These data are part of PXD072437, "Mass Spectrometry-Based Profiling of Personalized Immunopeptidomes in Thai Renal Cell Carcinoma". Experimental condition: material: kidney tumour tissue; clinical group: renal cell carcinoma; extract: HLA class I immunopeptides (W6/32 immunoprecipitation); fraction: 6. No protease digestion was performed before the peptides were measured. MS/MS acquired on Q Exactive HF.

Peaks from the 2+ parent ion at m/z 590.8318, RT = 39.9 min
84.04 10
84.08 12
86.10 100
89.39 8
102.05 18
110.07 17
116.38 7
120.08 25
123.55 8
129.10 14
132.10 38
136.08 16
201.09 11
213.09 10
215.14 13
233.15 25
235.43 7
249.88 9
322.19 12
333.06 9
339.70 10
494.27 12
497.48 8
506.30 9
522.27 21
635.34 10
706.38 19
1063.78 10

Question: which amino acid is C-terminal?
Leucine or isoleucine (L/I)

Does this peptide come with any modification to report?
No modification to report.

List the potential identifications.
AEIAHIALETL, probability 99%

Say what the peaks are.
132.10 -> y1 | 233.15 -> y2 | 201.09 -> b2 | 522.27 -> b5 | 635.34 -> b6 | 706.38 -> b7 | 215.14 -> y2-H2O | 322.19 -> int(IAH) | 84.04 -> immonium E-H2O | 86.10 -> immonium L/I | 102.05 -> immonium E | 110.07 -> immonium H

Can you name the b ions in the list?
b2, b5, b6 and b7.

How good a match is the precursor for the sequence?
Taking 590.8322 as the calculated m/z, the error equals -0.8 ppm.

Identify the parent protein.
Flotillin-1 (FLOT1, O75955), residues 94 to 104.